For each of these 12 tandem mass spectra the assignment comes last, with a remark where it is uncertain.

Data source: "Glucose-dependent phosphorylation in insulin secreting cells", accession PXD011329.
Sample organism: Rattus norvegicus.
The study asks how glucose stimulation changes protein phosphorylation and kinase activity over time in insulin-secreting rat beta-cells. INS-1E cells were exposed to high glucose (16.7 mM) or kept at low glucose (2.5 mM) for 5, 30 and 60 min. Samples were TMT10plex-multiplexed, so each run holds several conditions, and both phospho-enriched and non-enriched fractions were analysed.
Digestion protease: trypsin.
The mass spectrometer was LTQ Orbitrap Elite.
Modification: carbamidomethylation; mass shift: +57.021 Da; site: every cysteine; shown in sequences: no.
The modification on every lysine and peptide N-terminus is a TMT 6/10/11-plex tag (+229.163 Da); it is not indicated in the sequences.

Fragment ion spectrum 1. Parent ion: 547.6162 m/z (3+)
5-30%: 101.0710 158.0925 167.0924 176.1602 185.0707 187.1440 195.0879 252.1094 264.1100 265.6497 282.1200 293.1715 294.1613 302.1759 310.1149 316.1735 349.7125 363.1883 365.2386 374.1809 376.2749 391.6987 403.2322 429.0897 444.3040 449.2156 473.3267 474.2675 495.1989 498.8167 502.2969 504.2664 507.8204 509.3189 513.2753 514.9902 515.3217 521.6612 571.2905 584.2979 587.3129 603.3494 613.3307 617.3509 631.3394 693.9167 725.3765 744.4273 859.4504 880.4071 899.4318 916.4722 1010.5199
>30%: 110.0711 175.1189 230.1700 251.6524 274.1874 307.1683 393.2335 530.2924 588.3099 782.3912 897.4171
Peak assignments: none
Ranking: no reliable match

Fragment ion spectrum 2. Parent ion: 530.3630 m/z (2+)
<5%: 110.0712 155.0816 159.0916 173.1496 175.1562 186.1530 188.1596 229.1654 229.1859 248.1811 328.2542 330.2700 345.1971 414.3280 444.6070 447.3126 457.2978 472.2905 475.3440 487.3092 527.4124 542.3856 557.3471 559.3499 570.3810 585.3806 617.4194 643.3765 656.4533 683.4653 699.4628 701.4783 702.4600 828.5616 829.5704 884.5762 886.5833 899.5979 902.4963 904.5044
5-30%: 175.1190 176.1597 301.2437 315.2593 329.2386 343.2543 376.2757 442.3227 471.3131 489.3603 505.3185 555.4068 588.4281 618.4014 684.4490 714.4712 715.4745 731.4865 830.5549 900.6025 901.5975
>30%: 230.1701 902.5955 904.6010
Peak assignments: none
Ranking: no peptide assigned

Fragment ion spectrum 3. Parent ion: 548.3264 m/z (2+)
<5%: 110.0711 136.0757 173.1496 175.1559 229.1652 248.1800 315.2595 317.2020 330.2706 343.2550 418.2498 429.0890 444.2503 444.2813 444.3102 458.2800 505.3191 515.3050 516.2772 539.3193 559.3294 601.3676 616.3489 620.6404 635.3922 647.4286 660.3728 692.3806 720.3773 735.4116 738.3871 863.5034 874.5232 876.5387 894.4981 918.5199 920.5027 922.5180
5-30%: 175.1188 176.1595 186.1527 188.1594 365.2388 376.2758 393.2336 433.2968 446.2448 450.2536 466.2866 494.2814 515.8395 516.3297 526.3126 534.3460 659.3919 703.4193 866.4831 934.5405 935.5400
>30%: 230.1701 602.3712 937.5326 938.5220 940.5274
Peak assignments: none
Ranking: no peptide assigned

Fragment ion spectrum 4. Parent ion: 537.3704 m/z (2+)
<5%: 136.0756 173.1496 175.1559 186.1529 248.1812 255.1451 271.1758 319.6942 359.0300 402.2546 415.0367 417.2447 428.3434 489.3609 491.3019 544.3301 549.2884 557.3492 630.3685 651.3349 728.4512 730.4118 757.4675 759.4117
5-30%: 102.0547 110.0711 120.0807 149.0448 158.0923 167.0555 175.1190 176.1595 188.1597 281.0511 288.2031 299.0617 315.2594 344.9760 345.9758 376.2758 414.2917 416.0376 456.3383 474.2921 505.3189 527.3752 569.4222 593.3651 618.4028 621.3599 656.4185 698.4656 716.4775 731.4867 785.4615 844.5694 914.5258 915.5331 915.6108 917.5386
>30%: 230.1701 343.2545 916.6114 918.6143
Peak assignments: none
Ranking: none found

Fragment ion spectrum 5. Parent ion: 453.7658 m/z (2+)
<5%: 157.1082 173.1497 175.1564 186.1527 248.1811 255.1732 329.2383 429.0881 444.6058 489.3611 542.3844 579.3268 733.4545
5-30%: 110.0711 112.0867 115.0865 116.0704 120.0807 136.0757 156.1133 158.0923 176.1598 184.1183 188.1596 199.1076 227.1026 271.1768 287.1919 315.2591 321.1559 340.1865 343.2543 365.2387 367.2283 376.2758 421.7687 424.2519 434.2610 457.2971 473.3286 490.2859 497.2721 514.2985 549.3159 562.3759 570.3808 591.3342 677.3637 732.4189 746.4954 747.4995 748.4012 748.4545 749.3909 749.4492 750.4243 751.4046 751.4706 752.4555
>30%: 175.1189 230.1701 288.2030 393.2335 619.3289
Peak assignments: none
Ranking: unassigned

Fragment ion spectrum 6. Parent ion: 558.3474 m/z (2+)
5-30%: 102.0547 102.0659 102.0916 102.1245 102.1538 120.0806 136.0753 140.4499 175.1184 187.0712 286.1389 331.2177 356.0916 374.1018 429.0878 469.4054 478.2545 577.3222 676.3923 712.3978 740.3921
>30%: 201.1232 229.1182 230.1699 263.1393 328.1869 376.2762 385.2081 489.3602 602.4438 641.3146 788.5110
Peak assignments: none
Ranking: not identified

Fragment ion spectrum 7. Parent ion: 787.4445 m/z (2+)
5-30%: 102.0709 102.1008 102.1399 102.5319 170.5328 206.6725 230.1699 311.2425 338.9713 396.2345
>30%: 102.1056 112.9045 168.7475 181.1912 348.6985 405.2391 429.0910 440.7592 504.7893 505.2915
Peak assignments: none
Ranking: no confident match

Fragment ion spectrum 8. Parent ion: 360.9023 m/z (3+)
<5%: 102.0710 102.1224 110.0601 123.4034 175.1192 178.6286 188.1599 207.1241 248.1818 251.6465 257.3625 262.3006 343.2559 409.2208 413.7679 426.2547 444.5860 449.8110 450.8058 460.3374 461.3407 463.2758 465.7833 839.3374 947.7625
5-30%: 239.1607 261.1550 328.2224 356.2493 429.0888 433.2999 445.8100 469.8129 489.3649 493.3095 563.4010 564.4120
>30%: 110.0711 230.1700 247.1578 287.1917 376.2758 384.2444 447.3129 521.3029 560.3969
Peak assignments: none
Ranking: unassigned

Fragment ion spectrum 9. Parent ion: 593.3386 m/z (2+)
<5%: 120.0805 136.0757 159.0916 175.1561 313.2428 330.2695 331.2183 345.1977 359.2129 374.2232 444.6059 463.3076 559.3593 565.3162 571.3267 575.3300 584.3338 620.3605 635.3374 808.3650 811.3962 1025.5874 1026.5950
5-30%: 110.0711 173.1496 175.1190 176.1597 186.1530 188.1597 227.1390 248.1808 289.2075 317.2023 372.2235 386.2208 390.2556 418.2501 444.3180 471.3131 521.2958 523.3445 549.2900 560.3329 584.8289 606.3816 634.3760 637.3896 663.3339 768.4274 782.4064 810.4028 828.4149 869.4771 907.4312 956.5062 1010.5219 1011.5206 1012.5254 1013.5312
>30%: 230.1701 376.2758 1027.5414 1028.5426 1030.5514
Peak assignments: none
Ranking: not identified

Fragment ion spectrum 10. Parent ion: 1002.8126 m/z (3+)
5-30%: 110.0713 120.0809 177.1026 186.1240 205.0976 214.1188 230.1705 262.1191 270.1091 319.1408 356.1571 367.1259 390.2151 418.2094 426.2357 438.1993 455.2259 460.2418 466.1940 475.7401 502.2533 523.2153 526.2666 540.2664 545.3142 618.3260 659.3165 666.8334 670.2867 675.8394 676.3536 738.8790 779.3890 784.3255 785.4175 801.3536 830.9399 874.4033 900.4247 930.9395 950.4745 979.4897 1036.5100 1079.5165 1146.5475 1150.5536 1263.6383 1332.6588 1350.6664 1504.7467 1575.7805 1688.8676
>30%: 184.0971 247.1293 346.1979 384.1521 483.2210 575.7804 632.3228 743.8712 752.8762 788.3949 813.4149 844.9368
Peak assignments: none
Ranking: unassigned

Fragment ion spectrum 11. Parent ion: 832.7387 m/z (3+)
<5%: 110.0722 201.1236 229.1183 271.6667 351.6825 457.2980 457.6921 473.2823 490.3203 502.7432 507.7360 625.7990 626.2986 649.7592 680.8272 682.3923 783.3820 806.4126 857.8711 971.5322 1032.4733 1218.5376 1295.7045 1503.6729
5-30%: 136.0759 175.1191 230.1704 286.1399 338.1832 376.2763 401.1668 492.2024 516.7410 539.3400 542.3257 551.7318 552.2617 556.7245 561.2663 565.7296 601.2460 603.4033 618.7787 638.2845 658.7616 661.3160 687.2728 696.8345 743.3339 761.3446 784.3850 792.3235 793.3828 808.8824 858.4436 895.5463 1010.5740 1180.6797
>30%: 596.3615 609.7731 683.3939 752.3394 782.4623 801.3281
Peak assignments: none
Ranking: no reliable match

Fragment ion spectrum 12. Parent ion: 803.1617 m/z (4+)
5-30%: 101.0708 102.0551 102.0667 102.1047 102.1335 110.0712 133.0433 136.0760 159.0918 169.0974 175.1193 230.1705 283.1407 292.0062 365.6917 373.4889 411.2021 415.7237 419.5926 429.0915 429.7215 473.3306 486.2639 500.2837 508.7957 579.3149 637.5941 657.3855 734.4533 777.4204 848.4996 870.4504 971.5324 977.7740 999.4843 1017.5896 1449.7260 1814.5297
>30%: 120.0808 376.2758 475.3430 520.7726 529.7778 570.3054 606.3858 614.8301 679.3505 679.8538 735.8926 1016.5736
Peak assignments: none
Ranking: no reliable match